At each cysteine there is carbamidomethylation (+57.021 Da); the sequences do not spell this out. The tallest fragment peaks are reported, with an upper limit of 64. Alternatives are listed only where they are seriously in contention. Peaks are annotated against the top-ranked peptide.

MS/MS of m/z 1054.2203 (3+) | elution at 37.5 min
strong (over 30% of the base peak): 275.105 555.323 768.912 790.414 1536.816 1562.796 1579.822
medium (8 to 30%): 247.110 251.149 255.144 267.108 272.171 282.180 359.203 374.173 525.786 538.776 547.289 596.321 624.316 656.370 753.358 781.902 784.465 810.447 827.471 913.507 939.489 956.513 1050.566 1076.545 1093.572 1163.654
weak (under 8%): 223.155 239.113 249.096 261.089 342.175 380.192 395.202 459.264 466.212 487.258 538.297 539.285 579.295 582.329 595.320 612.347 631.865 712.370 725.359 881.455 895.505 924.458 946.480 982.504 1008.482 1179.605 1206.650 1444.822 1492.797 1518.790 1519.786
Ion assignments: -
Possible identities: unassigned

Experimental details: The sample material stems from Vicugna pacos. The study asks how follicular fluid and oviductal fluid from the peri-ovulatory female tract shape alpaca sperm capacitation. Pooled sperm were incubated in Fert-TALP alone or with 20% follicular or oviductal fluid, and sperm function and proteomes were compared. The fluids themselves were also profiled. The runs here are duplicate injections of pooled follicular fluid. The peptides come from proteins digested with trypsin. Measured on Q Exactive (HCD).